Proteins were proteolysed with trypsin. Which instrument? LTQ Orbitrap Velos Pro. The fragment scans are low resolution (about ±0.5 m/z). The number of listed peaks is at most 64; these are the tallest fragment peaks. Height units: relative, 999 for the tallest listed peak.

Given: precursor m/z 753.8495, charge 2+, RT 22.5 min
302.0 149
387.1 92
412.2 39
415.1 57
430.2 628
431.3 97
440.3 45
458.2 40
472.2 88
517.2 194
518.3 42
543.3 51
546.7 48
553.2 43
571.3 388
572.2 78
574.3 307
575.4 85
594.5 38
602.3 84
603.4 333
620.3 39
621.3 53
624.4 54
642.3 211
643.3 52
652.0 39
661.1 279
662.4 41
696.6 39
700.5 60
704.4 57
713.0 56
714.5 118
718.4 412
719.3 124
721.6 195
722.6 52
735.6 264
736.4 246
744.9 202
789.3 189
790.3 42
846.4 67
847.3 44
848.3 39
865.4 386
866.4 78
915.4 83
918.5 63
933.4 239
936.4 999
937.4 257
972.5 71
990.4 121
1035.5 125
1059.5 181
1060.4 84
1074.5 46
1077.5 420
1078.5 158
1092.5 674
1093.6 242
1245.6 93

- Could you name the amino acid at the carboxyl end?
  R (arginine).

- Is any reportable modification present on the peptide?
  Yes, modified as follows: oxidation on M8.

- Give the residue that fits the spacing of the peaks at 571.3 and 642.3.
  Peak-to-peak difference 71.0; matches alanine (A), residue mass 71.0.

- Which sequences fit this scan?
  DADIGVAM(ox)GSGSPASR
Est. probability: 99%

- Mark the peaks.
  b3	302.0
a4	387.1
y4-H2O	412.2
b4	415.1
y4	430.2
y4 isotope	431.3
b5	472.2
y5	517.2
a6	543.3
y12++	546.7
b6-H2O	553.2
b6	571.3
b6 isotope	572.2
y6	574.3
y6 isotope	575.4
y13++	603.4
b7-H2O	624.4
b7	642.3
y14++	661.1
y8	718.4
y8 isotope	719.3
parent-H2O++	744.9
b8	789.3
b8 isotope	790.3
b9	846.4
y9	865.4
y9 isotope	866.4
b10-H2O	915.4
y10-H2O	918.5
b10	933.4
y10	936.4
y10 isotope	937.4
b11-H2O	972.5
b11	990.4
y11	1035.5
b12-H2O	1059.5
b12-H2O isotope	1060.4
y12-H2O	1074.5
b12	1077.5
b12 isotope	1078.5
y12	1092.5
y12 isotope	1093.6
b14	1245.6

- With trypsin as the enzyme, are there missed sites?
  No, none.